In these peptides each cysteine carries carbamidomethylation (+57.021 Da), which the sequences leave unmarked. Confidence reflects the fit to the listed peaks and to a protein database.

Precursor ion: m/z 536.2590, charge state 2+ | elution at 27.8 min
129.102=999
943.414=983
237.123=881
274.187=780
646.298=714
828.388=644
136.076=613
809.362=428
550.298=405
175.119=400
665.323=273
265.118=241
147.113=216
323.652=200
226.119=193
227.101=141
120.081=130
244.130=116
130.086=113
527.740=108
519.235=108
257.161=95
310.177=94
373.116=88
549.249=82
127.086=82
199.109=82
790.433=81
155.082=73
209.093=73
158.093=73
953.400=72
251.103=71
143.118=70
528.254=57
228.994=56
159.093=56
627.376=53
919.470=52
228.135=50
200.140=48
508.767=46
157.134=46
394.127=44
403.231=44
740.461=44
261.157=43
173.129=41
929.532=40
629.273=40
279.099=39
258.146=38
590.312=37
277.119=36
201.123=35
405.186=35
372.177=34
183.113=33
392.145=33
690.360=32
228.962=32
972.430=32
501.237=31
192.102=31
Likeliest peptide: KDYDFEVR
P(correct): 0.99
Modifications: none
Monoisotopic mass: 1070.5033 Da
Backbone bonds with an ion: 7 of 7
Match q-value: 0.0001
Residues whose order the peaks leave open: none
Peak assignments: 943.414 y7; 274.187 y2; 828.388 y6; 136.076 imm. Y; 550.298 y4; 175.119 y1; 665.323 y5; 226.119 b2-H2O; 227.101 b2-NH3; 120.081 imm. F; 244.130 b2; 527.740 precursor-NH3(2+); 257.161 y2-NH3; 158.093 y1-NH3; 251.103 DY-CO internal; 394.127 DYD internal; 403.231 y3; 279.099 DY internal; 277.119 FE internal; 392.145 DFE internal
Likely co-fragmented peptide: TYYPCDVR [z=2] - 265.118 b2; 549.249 y4; 646.298 y5; 809.362 y6; 972.430 y7

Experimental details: Sample details: organism: Metallosphaera javensis; material: whole cells; treatment: none (host monoculture). Enzyme: trypsin. The measurements used Orbitrap Exploris 480 as the mass spectrometer and HCD for fragmentation.